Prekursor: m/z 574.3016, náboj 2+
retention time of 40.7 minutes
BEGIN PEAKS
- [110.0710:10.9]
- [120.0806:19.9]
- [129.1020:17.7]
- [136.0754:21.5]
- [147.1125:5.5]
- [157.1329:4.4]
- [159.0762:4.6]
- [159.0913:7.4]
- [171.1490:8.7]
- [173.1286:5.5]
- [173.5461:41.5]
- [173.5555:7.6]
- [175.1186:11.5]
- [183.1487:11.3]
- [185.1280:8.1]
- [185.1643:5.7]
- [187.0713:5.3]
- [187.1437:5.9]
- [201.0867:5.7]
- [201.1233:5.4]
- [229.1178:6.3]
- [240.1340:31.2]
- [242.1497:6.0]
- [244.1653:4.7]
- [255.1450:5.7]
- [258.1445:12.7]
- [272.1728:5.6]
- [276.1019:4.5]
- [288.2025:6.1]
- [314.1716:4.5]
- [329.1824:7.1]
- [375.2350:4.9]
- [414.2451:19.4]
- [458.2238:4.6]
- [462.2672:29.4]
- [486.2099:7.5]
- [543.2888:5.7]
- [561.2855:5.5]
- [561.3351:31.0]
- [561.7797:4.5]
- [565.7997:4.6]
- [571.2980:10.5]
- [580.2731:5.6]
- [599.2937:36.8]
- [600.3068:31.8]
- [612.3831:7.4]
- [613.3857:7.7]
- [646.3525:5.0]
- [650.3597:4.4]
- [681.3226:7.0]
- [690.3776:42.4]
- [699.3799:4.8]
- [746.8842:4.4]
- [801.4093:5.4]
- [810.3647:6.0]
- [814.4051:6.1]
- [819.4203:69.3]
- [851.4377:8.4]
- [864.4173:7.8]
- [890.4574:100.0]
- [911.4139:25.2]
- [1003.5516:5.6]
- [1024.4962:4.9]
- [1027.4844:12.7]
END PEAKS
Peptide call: GSIAEEVSSIR (99%)
Modified residues: none
Elemental formula: C47H82N14O19
Calculated mass: 1146.5881 Da
Intensity explained: 47%
Bonds covered: 8 of 10
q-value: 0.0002
Order not fixed by the main ion series: G1-I3
Fragment annotation: 157.1329 internal IA-CO; 173.1286 internal SI-CO; 175.1186 y1+; 185.1280 internal IA; 201.0867 internal AE; 201.1233 internal SI; 229.1178 internal EV; 240.1340 b3-H2O+; 258.1445 b3+; 288.2025 y2+; 314.1716 internal IAE; 329.1824 b4+; 375.2350 y3+; 458.2238 b5+; 462.2672 y4+; 561.3351 y5+; 690.3776 y6+; 801.4093 y7-H2O+; 819.4203 y7+; 890.4574 y8+
Another precursor seems to contribute: KHPDADSLYVEEVDVGEAAPR, 4+, precursor 575.03. Ions: 272.1728 y2+; 414.2451 y4+; 543.2888 y5+; 600.3068 y6+; 699.3799 y7+; 814.4051 y8+; 864.4173 b8+; 1027.4844 b9+

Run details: In terms of species, the sample is from Mus musculus. The digestion used trypsin. Data were collected with HCD fragmentation on Orbitrap Fusion Lumos.